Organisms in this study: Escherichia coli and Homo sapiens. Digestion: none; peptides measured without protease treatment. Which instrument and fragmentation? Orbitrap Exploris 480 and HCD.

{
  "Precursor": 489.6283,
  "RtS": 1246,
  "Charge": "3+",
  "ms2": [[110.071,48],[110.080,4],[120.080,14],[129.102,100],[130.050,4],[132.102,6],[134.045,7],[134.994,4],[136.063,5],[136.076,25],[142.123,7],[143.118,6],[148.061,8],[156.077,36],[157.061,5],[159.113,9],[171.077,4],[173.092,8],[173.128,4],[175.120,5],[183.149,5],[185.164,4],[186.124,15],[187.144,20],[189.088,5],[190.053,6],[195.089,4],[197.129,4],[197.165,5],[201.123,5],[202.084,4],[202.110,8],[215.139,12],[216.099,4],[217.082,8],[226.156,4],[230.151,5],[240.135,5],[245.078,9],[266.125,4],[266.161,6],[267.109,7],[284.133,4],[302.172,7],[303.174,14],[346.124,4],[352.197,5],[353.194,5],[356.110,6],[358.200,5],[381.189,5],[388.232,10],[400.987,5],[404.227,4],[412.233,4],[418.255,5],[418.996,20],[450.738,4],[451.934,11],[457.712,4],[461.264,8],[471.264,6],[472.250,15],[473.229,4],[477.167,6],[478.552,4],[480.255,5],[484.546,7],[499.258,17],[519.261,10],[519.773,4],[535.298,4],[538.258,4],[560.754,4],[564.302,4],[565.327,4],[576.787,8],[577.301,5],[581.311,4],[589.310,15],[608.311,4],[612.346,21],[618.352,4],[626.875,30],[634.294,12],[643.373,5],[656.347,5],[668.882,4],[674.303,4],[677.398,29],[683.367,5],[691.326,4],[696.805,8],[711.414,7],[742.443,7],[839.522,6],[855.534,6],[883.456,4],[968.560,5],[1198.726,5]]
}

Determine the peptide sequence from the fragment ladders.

Converting the precursor at m/z 489.6283 (3+) to neutral mass gives 1465.863 Da.

y ions: C-terminus first, starting mass water plus a proton (19.018):
y1 156.077: +137.059 = H
y2 284.133: +128.056 = Q
y3 412.233: +128.100 = K
y4 499.258: +87.025 = S
y5 612.346: +113.088 = L/I
y6 711.414: +99.068 = V
y7 839.522: +128.108 = K
y8 968.560: +129.038 = E
Gap from the last y ion to MH+: 498.31 = residues left unassigned

b series, reading in from the N-terminus, initial value a proton (1.007):
b2 215.139: +214.132 = a gap, perhaps L/I + T
b 855.534: +640.395 = residues left unassigned

Joining the ladders at b 215.139 and y 968.560: 284.18 = a gap, perhaps K + R, or Q + R

So far the sequence reads <214.132><284.18>EKVLSKQH, with masses in place of the unread parts. Mass does not tell L from I, so L stands for either.

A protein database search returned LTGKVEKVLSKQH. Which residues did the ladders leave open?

Gap 214.132 -> LT (214.132)
Gap 284.18 -> GKV (284.185)
Calculated mass 1465.862 Da; observed 1465.863 Da.

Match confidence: very high, 99%
Assigned peaks:
110.071	H immonium
156.077	y1
187.144	a2
197.129	b2-H2O
215.139	b2
266.125	y2-H2O
267.109	y2-NH3
284.133	y2
412.233	y3
451.934	y12+++
499.258	y4
612.346	y5
618.352	y11-NH3++
626.875	y11++
668.882	y12-NH3++
677.398	y12++
711.414	y6
839.522	y7
855.534	b8
968.560	y8